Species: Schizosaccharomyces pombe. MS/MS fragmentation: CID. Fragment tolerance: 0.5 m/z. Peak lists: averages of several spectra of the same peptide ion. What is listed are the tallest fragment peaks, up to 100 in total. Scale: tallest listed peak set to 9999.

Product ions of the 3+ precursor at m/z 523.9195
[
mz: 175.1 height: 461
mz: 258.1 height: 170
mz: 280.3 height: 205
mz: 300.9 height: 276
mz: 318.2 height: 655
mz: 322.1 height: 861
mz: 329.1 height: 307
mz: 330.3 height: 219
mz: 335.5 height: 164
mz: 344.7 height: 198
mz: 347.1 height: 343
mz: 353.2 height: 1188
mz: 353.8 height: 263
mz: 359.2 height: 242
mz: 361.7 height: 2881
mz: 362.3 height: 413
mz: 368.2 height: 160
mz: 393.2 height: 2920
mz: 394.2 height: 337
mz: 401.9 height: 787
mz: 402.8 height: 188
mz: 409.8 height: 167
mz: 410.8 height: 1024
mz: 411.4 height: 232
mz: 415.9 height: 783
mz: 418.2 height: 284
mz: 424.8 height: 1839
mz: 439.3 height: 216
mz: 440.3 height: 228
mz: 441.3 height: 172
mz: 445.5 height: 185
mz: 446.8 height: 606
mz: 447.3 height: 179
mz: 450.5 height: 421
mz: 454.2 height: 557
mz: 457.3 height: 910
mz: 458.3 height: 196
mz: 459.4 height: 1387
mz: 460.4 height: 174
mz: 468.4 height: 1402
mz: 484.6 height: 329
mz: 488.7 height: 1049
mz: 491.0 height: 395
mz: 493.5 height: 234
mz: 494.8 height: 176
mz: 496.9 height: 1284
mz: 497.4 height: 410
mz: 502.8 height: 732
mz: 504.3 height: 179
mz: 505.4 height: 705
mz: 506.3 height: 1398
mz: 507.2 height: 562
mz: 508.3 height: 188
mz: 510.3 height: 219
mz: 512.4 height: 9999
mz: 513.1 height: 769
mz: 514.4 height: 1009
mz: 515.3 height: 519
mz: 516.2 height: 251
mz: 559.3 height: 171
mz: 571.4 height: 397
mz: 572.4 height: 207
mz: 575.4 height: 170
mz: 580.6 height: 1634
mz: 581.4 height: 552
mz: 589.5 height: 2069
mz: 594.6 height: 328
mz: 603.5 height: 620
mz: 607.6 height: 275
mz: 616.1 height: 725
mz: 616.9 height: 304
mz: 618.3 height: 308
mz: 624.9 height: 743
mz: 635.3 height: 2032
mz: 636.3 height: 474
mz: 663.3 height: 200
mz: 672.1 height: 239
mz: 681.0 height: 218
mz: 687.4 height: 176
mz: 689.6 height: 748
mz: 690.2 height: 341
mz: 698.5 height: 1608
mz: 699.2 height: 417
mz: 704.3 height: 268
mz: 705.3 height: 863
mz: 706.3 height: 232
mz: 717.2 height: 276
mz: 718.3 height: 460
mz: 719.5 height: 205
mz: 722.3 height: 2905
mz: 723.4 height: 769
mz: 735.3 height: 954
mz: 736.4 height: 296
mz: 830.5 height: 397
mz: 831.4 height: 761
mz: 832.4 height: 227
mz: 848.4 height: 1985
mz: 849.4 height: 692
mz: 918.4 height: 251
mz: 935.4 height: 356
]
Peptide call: QVHPDTGISNQAM(+15.99)R
ID confidence: high
Mods: oxidation on M13 | Matched intensity: 40% | Cleavages seen: 6 of 13 | From protein: Histone H2B-alpha (htb1, P04913) | Protein positions: 47-60
Identified fragments: 175.1 y1; 322.1 y2; 393.2 y3; 635.3 y5; 722.3 y6; 361.7 y6++; 418.2 y7++; 735.3 b7; 848.4 b8; 424.8 b8++; 935.4 b9; 468.4 b9++; 589.5 b11++; 698.5 b13++; 704.3 y6-H2O; 705.3 y6-NH3; 459.4 b9-H2O++; 488.7 y9-NH3++ or y9-H2O++; 394.2 y3 M+1; 636.3 y5 M+1; 706.3 y6-NH3 M+1; 723.4 y6 M+1; 736.4 b7 M+1; 849.4 b8 M+1